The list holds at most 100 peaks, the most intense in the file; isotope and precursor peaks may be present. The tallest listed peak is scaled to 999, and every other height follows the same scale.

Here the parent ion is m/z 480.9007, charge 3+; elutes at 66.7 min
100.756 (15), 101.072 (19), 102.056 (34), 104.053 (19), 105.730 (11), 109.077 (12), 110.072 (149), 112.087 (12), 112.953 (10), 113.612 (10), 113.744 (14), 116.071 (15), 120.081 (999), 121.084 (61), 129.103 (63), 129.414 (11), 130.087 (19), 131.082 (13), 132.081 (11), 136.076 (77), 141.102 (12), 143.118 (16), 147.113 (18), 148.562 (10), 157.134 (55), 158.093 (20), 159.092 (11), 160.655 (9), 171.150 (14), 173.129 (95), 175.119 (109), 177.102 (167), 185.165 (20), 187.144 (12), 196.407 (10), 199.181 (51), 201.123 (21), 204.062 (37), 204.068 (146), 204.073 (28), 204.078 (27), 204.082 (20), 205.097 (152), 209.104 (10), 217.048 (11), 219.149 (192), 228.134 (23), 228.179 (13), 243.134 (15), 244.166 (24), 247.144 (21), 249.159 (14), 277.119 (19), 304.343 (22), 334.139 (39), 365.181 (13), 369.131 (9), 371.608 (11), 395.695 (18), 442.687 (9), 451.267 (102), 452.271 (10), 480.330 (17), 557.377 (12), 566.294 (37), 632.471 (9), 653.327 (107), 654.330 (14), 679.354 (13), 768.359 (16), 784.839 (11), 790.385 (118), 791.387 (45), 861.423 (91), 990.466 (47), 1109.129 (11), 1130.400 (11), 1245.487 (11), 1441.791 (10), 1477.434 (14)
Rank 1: VFGFEAHSDYLR, 99%
Calculated mass: 1439.6834 Da | Precursor mass error: -2.1 ppm | Share of listed intensity explained: 70% | Bonds covered: 8 of 11 | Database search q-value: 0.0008 | Neutral mass: 1439.680 Da | Residues whose order the peaks leave open: V1-F2, G3-F4, Y10-L11
Fragment ions: 102.056 Imm-E, 110.072 Imm-H, 112.087 Imm-R-NH3, 120.081 Imm-F, 121.084 Imm-F 13C, 136.076 Imm-Y, 158.093 y1-NH3, 175.119 y1, 177.102 FG-CO internal, 205.097 FG internal, 209.104 AH internal, 219.149 a2, 247.144 b2, 277.119 FE internal, 334.139 GFE internal, 395.695 y6++, 451.267 y3, 452.271 y3 13C, 566.294 y4, 653.327 y5, 654.330 y5 13C, 790.385 y6, 791.387 y6 13C, 861.423 y7, 990.466 y8

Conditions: Protease used: trypsin. Spectrometer: Q Exactive.